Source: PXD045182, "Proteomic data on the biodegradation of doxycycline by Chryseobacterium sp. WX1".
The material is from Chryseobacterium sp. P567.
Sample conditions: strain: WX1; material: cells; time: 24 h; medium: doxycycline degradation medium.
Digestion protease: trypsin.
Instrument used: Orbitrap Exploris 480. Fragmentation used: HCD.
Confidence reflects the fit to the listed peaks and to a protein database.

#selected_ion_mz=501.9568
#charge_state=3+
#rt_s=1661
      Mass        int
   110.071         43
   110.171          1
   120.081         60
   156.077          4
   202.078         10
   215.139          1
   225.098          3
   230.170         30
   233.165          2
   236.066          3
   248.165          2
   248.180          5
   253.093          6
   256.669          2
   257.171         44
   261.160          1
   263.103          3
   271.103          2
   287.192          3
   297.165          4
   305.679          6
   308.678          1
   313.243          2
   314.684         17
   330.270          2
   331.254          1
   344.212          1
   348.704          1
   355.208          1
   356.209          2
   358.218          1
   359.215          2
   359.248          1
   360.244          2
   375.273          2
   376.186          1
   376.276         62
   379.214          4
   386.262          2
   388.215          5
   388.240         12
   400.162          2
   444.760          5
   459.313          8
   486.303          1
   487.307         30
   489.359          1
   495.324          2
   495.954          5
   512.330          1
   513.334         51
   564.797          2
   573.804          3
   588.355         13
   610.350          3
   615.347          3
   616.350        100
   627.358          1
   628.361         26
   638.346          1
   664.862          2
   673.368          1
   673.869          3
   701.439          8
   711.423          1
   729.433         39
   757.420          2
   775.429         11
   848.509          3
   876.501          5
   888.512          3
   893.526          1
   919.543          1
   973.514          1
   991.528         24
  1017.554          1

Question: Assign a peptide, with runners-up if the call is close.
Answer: [TMT6plex]-GTVELFDHK[TMT6plex] [very strong, 99%]

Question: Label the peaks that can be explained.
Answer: 110.07 [immonium H] | 120.08 [immonium F] | 225.10 [int DH-28] | 230.17 [tag ion] | 233.17 [int LF-28] | 253.09 [int DH] | 257.17 [y2^2] | 261.16 [int LF] | 263.10 [int FD] | 287.19 [b1] | 305.68 [y3-18^2] | 314.68 [y3^2] | 359.25 [y1-17] | 360.24 [a2] | 376.19 [int LFD] | 376.28 [y1] | 379.21 [y4-18^2] | 388.22 [y4^2] | 388.24 [b2] | 400.16 [int FDH] | 444.76 [y5^2] | 459.31 [a3] | 487.31 [b3] | 495.32 [y2-18] | 495.95 [parent-18^3] | 513.33 [y2] | 564.80 [b8^2] | 588.36 [a4] | 610.35 [y3-18] | 616.35 [b4] | 628.36 [y3] | 701.44 [a5] | 711.42 [b5-18] | 729.43 [b5] | 757.42 [y4-18] | 775.43 [y4] | 848.51 [a6] | 876.50 [b6] | 888.51 [y5] | 973.51 [b7-18] | 991.53 [b7] | 1017.55 [y6]

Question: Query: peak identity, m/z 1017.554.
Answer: The identity of the m/z 1017.554 peak is y6: the last 6 residues (ELFDHK), charge 1+.

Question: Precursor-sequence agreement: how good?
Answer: Expected m/z 501.9572; deviation -0.9 ppm.

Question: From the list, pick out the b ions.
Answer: b1, b2, b3, b4, b5, b6, b7 and b8.

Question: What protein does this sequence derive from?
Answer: Uncharacterized protein (EU348_03800, A0A411DJ49, Chryseobacterium indologenes), residues 52 to 60.